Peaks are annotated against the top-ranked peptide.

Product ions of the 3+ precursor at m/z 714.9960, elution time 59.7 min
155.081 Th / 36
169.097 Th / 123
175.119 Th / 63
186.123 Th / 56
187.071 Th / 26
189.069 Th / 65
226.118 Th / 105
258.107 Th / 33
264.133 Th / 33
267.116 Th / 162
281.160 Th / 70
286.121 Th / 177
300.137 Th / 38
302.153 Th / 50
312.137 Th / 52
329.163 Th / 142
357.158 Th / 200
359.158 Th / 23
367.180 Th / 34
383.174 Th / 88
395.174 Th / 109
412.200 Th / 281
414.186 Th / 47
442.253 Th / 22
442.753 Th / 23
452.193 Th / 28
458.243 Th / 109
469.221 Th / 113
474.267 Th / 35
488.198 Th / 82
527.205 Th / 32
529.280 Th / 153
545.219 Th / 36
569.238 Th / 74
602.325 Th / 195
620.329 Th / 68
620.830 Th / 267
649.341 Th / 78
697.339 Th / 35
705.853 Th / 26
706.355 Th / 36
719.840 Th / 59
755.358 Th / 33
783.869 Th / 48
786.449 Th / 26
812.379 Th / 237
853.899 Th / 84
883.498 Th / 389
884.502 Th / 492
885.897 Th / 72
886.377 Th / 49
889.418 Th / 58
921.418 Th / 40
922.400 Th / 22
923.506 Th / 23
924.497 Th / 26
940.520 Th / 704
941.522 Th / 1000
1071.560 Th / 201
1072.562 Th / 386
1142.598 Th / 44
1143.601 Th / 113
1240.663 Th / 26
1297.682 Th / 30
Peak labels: 175.119 y1+, 719.840 y13++, 755.358 y14++, 783.869 y15++, 812.379 y16++, 885.897 y17++, 921.418 y18++, 189.069 b2+, 302.153 b3+, 853.899 y17-CH4SO++, 889.418 y18-CH4SO++
Peptide: MGLAM[Oxidation]GGAGGASFDRAIEMER
Assignment confidence: very likely, 90%
PTMs: oxidation on M5
Calculated monoisotopic mass: 2141.9656 Da
Precursor error: +0.3 ppm
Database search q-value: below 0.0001
Protein match: Heterogeneous nuclear ribonucleoprotein M (Hnrnpm, Q9D0E1)
Residues: 606-626
Protein's organism: Mus musculus
Measured neutral mass: 2141.966 Da
Likely interfering peptide: MGPAMGPALGAGIER/2 at m/z 714.36, with 286.121 b3+, 357.158 b4+, 474.267 y4+, 488.198 b5+, 545.219 b6+, 602.325 y6+, 786.449 y8+, 883.498 y9+, 940.520 y10+, 1071.560 y11+, 1142.598 y12+

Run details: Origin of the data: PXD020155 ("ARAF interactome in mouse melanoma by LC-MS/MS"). Material from Mus musculus was analysed. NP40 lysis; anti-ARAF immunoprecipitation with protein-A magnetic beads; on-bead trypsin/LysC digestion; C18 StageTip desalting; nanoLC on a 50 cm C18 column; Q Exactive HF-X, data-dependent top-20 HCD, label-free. Experimental condition: strain: NRAS-mutated mouse melanoma cells; material: cultured melanoma cells; medium: HAM F-12 with 10% fetal bovine serum; extract: anti-ARAF immunoprecipitation, on-bead tryptic digest. Digestion enzyme: trypsin. Fragment spectra were generated by HCD and measured on Q Exactive HF-X.